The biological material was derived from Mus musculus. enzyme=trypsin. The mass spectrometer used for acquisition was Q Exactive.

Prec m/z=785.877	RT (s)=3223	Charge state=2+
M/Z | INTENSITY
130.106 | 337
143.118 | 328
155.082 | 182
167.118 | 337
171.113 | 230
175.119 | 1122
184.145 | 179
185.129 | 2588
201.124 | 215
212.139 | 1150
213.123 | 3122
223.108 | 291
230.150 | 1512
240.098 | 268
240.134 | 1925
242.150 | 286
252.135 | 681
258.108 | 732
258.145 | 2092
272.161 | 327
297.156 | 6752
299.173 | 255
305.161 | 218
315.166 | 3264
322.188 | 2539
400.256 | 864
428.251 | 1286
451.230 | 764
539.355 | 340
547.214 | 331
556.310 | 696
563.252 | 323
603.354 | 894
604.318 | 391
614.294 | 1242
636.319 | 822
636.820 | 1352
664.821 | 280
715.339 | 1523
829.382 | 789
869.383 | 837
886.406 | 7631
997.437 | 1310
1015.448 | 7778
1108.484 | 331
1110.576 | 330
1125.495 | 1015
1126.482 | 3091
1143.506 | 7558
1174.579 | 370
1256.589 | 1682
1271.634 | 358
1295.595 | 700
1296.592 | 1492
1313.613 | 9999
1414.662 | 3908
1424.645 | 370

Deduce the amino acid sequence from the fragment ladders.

The precursor appears at m/z 785.877 with charge 2+; its neutral mass is 1569.739 Da.

y ions: C-terminus first, starting mass water plus a proton (19.018):
y1 175.119: +156.101 = R
y2 322.188: +147.069 = F
y3 451.230: +129.042 = E
y4 614.294: +163.064 = Y
y5 715.339: +101.045 = T
y6 829.382: +114.043 = N
y7 886.406: +57.024 = G
y8 1015.448: +129.042 = E
y9 1143.506: +128.058 = Q
y10 1256.589: +113.083 = L/I
y11 1313.613: +57.024 = G
y12 1414.662: +101.049 = T
From the final y ion to the full peptide (MH+): 156.08 = V with the terminal +57.02

b series, read from the N-terminus, starting from a proton (1.007):
b2 258.145: +257.138 = possibly E + K, or R + T (order not shown)
b3 315.166: +57.021 = G
b4 428.251: +113.085 = L/I
b5 556.310: +128.059 = Q

Sequence matched: [Carbamidomethyl]-VTGLQEGNTYEFR (theoretical mass 1569.742 Da). The steps do not tell L from I, so the letters chosen there are not shown by the ladders.

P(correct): 85%
Fragment ions: 143.118 GL-CO internal, 171.113 GL internal, 175.119 y1, 230.150 a2, 240.098 QE-H2O internal, 240.134 b2-H2O, 242.150 LQ internal, 258.108 QE internal, 258.145 b2, 272.161 TGL internal, 297.156 b3-H2O, 299.173 GLQ internal, 305.161 y2-NH3, 315.166 b3, 322.188 y2, 400.256 a4, 428.251 b4, 451.230 y3, 556.310 b5, 563.252 y9-H2O^2+, 614.294 y4, 715.339 y5, 829.382 y6, 869.383 y7-NH3, 886.406 y7, 997.437 y8-H2O, 1015.448 y8, 1125.495 y9-H2O, 1126.482 y9-NH3, 1143.506 y9, 1256.589 y10, 1295.595 y11-H2O, 1296.592 y11-NH3, 1313.613 y11, 1414.662 y12